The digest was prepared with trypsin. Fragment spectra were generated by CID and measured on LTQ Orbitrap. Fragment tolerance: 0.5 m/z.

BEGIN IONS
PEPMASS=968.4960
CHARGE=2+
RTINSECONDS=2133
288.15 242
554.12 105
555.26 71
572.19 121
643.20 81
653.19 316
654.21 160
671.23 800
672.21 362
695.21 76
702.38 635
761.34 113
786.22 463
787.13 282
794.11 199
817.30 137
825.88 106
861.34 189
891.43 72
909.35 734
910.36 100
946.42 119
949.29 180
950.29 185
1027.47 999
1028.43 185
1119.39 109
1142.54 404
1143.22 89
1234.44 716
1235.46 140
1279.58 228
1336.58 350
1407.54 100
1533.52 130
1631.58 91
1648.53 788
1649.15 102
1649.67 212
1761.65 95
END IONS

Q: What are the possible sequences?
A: TLAENAGHDPIDSLVDLR, confident

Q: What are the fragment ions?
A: y2 288.15; a6 572.19; y13-18^2 695.21; y6 702.38; y14^2 761.34; b8 794.11; y7 817.30; y15^2 825.88; y16^2 861.34; b9-18 891.43; b9 909.35; b9+i 910.36; y9 1027.47; y9+i 1028.43; b11 1119.39; y10 1142.54; b12 1234.44; b12+i 1235.46; y11 1279.58; y12 1336.58; y13 1407.54; b15 1533.52; b16-17 1631.58; b16 1648.53; b17 1761.65

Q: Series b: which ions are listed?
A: b8, b9, b11, b12, b15, b16 and b17.

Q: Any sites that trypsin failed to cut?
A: No site was missed.